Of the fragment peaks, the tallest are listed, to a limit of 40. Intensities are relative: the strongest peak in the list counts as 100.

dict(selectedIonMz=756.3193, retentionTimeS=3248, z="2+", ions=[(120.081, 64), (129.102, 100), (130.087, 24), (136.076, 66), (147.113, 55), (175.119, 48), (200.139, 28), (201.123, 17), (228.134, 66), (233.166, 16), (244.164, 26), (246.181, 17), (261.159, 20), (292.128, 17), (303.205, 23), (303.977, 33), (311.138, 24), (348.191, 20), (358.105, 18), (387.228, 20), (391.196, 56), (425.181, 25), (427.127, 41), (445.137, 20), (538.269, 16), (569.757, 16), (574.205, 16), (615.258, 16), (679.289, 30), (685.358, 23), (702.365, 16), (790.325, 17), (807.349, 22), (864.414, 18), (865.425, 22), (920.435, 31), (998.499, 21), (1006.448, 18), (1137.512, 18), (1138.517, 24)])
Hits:
1) C(+39.99)DVSFLQSEDGSGK 70%
Neutral mass: 1510.624 Da
Ions assigned: 147.113 = y1; 348.191 = y4; 679.289 = y7; 807.349 = y8; 920.435 = y9; 358.105 = b3; 445.137 = b4; 129.102 = y1-H2O; 130.087 = y1-NH3; 790.325 = y8-NH3; 1137.512 = y11-NH3; 427.127 = b4-H2O; 574.205 = b5-H2O; 120.081 = imm F; 1138.517 = y11-NH3 isotope

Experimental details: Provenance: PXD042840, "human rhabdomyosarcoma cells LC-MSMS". organism=Homo sapiens. Sample details: strain: RD cell line; EV-A71 strain H; material: cells; medium: DMEM with 2% FBS; treatment: EV-A71 infection + vehicle (PBS); dose: MOI 0.01; time: 24 h. The peptides come from proteins digested with trypsin. The measurements used Q Exactive HF as the mass spectrometer and HCD for fragmentation.